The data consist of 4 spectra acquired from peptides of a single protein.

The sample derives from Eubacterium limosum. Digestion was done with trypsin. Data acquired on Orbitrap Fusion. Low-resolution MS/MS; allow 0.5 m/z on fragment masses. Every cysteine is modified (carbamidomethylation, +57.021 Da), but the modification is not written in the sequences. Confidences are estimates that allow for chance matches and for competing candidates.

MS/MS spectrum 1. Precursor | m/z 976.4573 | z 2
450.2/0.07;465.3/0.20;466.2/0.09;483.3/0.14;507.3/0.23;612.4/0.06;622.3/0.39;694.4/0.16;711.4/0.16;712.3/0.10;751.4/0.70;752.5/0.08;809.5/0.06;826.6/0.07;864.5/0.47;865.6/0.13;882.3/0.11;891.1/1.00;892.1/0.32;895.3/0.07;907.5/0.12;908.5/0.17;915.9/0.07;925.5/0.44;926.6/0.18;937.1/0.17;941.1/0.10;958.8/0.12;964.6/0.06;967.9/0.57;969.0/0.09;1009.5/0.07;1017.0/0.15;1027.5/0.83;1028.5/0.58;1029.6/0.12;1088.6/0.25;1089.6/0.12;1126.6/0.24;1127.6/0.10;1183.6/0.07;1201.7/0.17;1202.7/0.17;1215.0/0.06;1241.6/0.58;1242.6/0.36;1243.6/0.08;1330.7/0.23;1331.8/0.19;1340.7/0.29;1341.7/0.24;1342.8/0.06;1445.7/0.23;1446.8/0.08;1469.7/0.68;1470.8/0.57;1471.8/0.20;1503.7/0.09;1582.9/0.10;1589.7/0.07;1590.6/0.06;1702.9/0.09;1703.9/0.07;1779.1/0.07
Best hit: GNPTIEVDVYLEDGSMGR
Reliability: secure
Other candidates: none in contention
Assignments:
* 450.2 = y4
* 507.3 = y5
* 622.3 = y6
* 751.4 = y7
* 864.5 = y8
* 1027.5 = y9
* 1126.6 = y10
* 1241.6 = y11
* 1340.7 = y12
* 1469.7 = y13
* 1582.9 = y14
* 891.1 = y16++
* 483.3 = b5
* 612.4 = b6
* 711.4 = b7
* 826.6 = b8
* 925.5 = b9
* 1088.6 = b10
* 1201.7 = b11
* 1330.7 = b12
* 1445.7 = b13
* 1589.7 = b15
* 1009.5 = y9-H2O
* 465.3 = b5-H2O
* 694.4 = b7-NH3
* 809.5 = b8-NH3
* 907.5 = b9-H2O
* 908.5 = b9-NH3
* 1183.6 = b11-H2O
* 1702.9 = b16-H2O
* 967.9 = precursor-H2O++
* 712.3 = b7 13C
* 752.5 = y7 13C
* 865.6 = y8 13C
* 926.6 = b9 13C
* 1028.5 = y9 13C
* 1089.6 = b10 13C
* 1127.6 = y10 13C
* 1242.6 = y11 13C
* 1331.8 = b12 13C
* 1341.7 = y12 13C
* 1446.8 = b13 13C
* 1470.8 = y13 13C
* 1590.6 = b15 13C

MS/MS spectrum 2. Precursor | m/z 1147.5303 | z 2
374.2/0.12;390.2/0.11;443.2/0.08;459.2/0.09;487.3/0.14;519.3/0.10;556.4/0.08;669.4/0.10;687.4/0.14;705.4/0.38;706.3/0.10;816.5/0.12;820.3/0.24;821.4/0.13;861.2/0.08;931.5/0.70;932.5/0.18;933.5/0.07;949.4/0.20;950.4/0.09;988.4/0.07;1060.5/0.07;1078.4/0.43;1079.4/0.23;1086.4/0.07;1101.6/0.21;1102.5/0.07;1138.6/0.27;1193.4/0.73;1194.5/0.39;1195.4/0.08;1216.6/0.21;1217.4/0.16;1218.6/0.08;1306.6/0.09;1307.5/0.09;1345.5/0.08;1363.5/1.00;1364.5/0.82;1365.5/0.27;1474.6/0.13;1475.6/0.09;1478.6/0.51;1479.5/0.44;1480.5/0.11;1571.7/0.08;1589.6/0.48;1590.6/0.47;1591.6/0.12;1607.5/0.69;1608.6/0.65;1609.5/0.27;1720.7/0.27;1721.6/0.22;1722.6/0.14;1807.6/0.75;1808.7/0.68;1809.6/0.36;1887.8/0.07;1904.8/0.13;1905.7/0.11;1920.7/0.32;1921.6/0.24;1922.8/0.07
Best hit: YPIISIEDGLDEEDWEGWK
Reliability: secure
Other candidates: none in contention
Assignments:
* 390.2 = y3
* 519.3 = y4
* 705.4 = y5
* 820.3 = y6
* 949.4 = y7
* 1078.4 = y8
* 1193.4 = y9
* 1306.6 = y10
* 1363.5 = y11
* 1478.6 = y12
* 1607.5 = y13
* 1720.7 = y14
* 861.2 = y14++
* 1807.6 = y15
* 1920.7 = y16
* 374.2 = b3
* 487.3 = b4
* 687.4 = b6
* 816.5 = b7
* 931.5 = b8
* 988.4 = b9
* 1101.6 = b10
* 1216.6 = b11
* 1474.6 = b13
* 1589.6 = b14
* 1904.8 = b16
* 1060.5 = y8-H2O
* 556.4 = b5-H2O
* 669.4 = b6-H2O
* 1571.7 = b14-H2O
* 1887.8 = b16-NH3
* 459.2 = a4
* 1345.5 = y11-H2O or b12
* 1138.6 = precursor-H2O++
* 706.3 = y5 13C
* 821.4 = y6 13C
* 932.5 = b8 13C
* 950.4 = y7 13C
* 1079.4 = y8 13C
* 1102.5 = b10 13C
* 1194.5 = y9 13C
* 1217.4 = b11 13C
* 1364.5 = y11 13C
* 1475.6 = b13 13C
* 1479.5 = y12 13C
* 1590.6 = b14 13C
* 1608.6 = y13 13C
* 1721.6 = y14 13C
* 1808.7 = y15 13C
* 1905.7 = b16 13C
* 1921.6 = y16 13C

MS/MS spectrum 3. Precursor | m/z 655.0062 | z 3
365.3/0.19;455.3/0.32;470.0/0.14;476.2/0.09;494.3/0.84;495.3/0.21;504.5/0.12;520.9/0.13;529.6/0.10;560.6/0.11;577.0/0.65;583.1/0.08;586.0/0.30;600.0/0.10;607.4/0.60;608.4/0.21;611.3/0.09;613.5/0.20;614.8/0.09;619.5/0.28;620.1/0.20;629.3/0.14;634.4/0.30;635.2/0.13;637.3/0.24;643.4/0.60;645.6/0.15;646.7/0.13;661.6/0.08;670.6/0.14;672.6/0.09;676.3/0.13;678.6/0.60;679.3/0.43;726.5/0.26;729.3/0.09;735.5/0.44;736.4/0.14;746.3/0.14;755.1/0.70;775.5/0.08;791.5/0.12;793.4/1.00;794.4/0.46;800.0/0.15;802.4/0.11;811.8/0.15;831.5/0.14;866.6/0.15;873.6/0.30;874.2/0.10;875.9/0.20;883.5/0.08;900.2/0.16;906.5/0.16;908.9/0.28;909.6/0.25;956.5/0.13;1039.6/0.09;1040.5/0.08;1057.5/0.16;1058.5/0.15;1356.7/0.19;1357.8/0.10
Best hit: VNQIGTLTETLDAIEM(ox)AK
Reliability: secure
Other candidates: none in contention
Assignments:
* 365.3 = y3
* 494.3 = y4
* 607.4 = y5
* 793.4 = y7
* 906.5 = y8
* 504.5 = y9++
* 619.5 = y11++
* 676.3 = y12++
* 755.1 = y14++
* 811.8 = y15++
* 875.9 = y16++
* 455.3 = b4
* 613.5 = b6
* 956.5 = b9
* 1057.5 = b10
* 529.6 = b10++
* 586.0 = b11++
* 643.4 = b12++
* 1356.7 = b13
* 679.3 = b13++
* 735.5 = b14++
* 800.0 = b15++
* 873.6 = b16++
* 476.2 = y4-H2O
* 775.5 = y7-H2O
* 470.0 = b9-H2O++
* 577.0 = b11-H2O++
* 900.2 = b17-H2O++
* 726.5 = b7 or y13++
* 495.3 = y4 13C
* 608.4 = y5 13C
* 794.4 = y7 13C
* 1357.8 = b13 13C

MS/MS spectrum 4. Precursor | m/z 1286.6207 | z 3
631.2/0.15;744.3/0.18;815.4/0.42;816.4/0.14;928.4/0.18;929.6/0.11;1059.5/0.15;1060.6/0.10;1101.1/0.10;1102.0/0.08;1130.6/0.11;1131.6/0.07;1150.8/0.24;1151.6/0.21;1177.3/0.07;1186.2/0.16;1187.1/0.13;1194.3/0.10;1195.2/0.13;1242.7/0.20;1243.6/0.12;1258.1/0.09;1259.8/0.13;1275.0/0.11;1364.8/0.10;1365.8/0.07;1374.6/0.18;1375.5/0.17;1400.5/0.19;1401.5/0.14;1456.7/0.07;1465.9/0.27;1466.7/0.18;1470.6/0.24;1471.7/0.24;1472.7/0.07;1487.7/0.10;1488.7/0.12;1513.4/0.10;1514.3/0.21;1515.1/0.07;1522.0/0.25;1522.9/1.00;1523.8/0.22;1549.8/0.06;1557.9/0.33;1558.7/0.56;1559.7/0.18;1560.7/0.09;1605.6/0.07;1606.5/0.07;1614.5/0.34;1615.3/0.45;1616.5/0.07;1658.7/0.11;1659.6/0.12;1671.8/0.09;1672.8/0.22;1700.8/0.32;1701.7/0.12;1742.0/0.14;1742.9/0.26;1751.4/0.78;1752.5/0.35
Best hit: AVENVNYMAEHLVGMDALDQVALDEAMIAIDGTPNK
Reliability: secure
Other candidates: none in contention
Assignments:
* 631.2 = y6
* 744.3 = y7
* 815.4 = y8
* 928.4 = y9
* 1059.5 = y10
* 1130.6 = y11
* 1374.6 = y13
* 1487.7 = y14
* 1558.7 = y15
* 1470.6 = b13
* 1658.7 = b15
* 1150.8 = b21++
* 1186.2 = b22++
* 1242.7 = b23++
* 1364.8 = b25++
* 1400.5 = b26++
* 1465.9 = b27++
* 1557.9 = b29++
* 1614.5 = b30++
* 1671.8 = b31++
* 1456.7 = b27-H2O++
* 1513.4 = b28-H2O++
* 1742.0 = b33-H2O++
* 816.4 = y8 13C
* 929.6 = y9 13C
* 1060.6 = y10 13C
* 1131.6 = y11 13C
* 1375.5 = y13 13C
* 1471.7 = b13 13C
* 1559.7 = y15 13C
* 1659.6 = b15 13C

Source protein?
Enolase (eno, A0ABT5UN85).

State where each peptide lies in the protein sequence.
GNPTIEVDVYLEDGSMGR (18-35), AVENVNYMAEHLVGMDALDQVALDEAMIAIDGTPNK (68-103), YPIISIEDGLDEEDWEGWK (281-299), VNQIGTLTETLDAIEMAK (340-357).

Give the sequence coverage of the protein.
21% of the protein: 91 of 431 residues.